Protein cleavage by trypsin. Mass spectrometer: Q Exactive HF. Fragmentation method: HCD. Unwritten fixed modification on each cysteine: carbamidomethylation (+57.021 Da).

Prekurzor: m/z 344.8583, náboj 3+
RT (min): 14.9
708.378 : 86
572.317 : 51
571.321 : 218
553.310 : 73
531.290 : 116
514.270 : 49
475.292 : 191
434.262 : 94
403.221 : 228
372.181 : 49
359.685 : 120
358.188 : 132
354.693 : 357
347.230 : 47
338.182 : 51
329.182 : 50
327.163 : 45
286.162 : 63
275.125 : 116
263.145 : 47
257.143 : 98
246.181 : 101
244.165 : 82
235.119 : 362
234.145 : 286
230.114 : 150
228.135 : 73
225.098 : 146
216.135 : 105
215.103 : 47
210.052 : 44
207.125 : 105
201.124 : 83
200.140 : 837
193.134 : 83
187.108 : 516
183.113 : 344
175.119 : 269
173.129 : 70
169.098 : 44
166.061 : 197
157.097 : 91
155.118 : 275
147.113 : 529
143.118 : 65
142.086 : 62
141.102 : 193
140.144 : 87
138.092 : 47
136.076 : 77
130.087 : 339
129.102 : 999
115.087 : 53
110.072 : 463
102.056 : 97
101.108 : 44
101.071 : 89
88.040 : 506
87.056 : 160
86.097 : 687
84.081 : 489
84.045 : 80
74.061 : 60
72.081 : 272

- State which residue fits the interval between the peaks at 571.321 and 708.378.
  The distance between the peaks is 137.057, which fits the residue mass of histidine (H), 137.059.

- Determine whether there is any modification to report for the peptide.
  Nope.

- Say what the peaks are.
  m/z 147.113: y1 +K
m/z 74.061: y1^2
m/z 234.145: y2 +S
m/z 347.230: y3 +L
m/z 434.262: y4 +S
m/z 571.321: y5 +H
m/z 286.162: y5^2
m/z 708.378: y6 +H
m/z 354.693: y6^2
m/z 403.221: y7^2 +P
m/z 228.135: b2 +NL
m/z 129.102: y1-H2O
m/z 130.087: y1-NH3
m/z 216.135: y2-H2O
m/z 553.310: y5-H2O
m/z 87.056: a1
m/z 200.140: a2
m/z 338.182: internal HSL
m/z 372.181: internal PHH
m/z 84.081: imm. K-NH3
m/z 86.097: imm. L/I
m/z 101.108: imm. K
m/z 110.072: imm. H

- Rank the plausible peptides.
  NLPHHSLSK
Reliability: 0.99

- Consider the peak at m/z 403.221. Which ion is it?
  The peak at m/z 403.221 is the ion y7^2, which here means the last 7 residues (PHHSLSK), charge 2+.

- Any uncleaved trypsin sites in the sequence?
  The peptide contains none.